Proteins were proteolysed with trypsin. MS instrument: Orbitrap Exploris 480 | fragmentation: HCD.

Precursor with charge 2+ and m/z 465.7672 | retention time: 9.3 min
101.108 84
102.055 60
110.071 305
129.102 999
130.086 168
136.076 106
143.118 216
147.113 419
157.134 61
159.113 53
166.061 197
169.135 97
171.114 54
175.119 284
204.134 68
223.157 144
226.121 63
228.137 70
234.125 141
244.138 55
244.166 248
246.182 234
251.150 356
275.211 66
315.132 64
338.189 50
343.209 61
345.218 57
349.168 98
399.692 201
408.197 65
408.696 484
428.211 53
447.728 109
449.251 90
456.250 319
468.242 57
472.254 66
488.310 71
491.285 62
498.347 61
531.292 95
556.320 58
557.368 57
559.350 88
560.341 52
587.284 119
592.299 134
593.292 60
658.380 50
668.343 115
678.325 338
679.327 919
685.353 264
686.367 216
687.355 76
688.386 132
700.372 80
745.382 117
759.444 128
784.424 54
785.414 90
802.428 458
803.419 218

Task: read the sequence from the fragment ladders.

The precursor at m/z 465.7672 with charge 2+ has a neutral mass of 929.520 Da.

y series from the C-terminal end, starting value H2O + H+ (19.018):
y1 147.113: +128.095 = K
y2 246.182: +99.069 = V
y4 488.310: +242.128 = maybe E + L/I, or K + N; order not shown
y5 559.350: +71.040 = A
y6 688.386: +129.036 = E
y7 802.428: +114.042 = N
MH+ - last y ion: 128.10 = K

b ions, from the N-terminus, starting at a proton (1.007):
b? 556.320: +555.313 = an unresolved gap
b? 685.353: +129.033 = E
b? 784.424: +99.071 = V
From the final b ion to the full peptide (MH+, water subtracted): 128.09 = K

b 556.320 plus y 488.310 differs from the neutral mass plus two protons by 113.10 = L/I

The peptide matched here is KNEALEVK; its mass is calculated as 929.518 Da. The masses do not tell L from I, so that choice is not read from the ladders.

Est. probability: 99%
Assignments:
129.10	y1-18
802.43	y7
147.11	y1
685.35	b6
246.18	y2
130.09	y1-17
688.39	y6
785.41	y7-17
559.35	y5
101.11	a1
488.31	y4
315.13	NEA internal
226.12	b2-17
102.06	Imm-E
556.32	b5
784.42	b7